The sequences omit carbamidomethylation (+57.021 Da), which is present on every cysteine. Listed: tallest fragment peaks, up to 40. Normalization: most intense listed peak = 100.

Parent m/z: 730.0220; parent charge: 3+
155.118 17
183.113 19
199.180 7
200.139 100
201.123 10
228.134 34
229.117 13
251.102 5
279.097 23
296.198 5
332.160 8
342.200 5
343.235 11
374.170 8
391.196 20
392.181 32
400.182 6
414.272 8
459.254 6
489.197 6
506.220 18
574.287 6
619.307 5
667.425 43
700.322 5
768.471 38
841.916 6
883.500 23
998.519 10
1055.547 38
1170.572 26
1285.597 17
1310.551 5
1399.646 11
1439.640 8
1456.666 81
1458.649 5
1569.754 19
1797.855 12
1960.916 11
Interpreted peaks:
ion	m/z
y3 +PVK	343.235
y4 +A	414.272
y6 +PR	667.425
y7 +T	768.471
y8 +D	883.500
y9 +D	998.519
y10 +G	1055.547
y11 +D	1170.572
y12 +D	1285.597
y13 +N	1399.646
y13++	700.322
y14 +G	1456.666
y15 +L	1569.754
y16++ +L	841.916
y17 +D	1797.855
y18 +Y	1960.916
b2 +NL	228.134
b3 +Y	391.196
b4 +D	506.220
b5 +L	619.307
y14-NH3	1439.640
b3-NH3	374.170
b4-NH3	489.197
a2	200.139
int(DL-CO)	201.123
int(DL)	229.117
int(YD-CO)	251.102
int(YD)	279.097
int(DLL)	342.200
int(LYD)	392.181
int(LGND)	400.182
First choice: NLYDLLGNDDGDDTPRAPVK (confidence 99%)
Modified residues: none | Chemical formula: C93H146N26O35 | Calculated monoisotopic mass: 2187.0444 Da | Bonds covered: 15 of 19 | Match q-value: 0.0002 | Taxon: Verticillium dahliae | Stretches of unproven order: N1-L2, P15-R16, P18-K20

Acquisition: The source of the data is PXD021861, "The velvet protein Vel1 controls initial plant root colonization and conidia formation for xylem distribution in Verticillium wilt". Biological source: Verticillium dahliae JR2. Recorded for this sample: strain: JR2; material: mycelium; medium: potato dextrose medium; time: 72 h growth; extract: GFP-Trap affinity pull-down. Digestion of the proteins employed trypsin. Instrument used: Q Exactive HF. Fragments with a clear isotope pattern were recalculated as singly charged ions.